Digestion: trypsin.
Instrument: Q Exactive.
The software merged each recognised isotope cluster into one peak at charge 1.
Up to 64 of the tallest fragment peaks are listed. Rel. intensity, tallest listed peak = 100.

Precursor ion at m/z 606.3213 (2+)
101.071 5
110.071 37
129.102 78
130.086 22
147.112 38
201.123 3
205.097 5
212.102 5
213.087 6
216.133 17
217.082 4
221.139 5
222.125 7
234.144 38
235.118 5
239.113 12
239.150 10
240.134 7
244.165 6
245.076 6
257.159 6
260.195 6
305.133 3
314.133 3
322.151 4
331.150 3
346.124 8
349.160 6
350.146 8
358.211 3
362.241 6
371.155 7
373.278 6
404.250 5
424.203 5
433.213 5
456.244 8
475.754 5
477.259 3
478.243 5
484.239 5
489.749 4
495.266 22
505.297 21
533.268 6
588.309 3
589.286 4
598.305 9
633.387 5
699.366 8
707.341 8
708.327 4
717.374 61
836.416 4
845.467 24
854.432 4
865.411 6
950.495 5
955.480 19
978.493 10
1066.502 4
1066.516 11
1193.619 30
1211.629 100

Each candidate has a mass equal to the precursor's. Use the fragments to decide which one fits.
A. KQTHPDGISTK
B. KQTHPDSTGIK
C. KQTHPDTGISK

C, KQTHPDTGISK.

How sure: very strong
Fragment ions: imm. Q (101.071); imm. H (110.071); y1-H2O (129.102); y1-NH3 (130.086); y1 (147.112); int. IS (201.123); int. PD (213.087); y2-H2O (216.133); int. DT (217.082); y2 (234.144); int. HP (235.118); int. TH (239.113); b2-H2O (239.150); b2-NH3 (240.134); b2 (257.159); int. PDT (314.133); int. HPD (350.146); b3 (358.211); int. PDTG (371.155); y4 (404.250); b8-H2O++ (424.203); b8++ (433.213); b4-H2O (477.259); y9++ (478.243); int. PDTGI (484.239); b9++ (489.749); b4 (495.266); y5 (505.297); b10++ (533.268); y7-H2O (699.366); b6 (707.341); y7 (717.374); y8-H2O (836.416); y8 (854.432); b8 (865.411); y9 (955.480); b9 (978.493); y10-NH3 (1066.516); precursor (1211.629)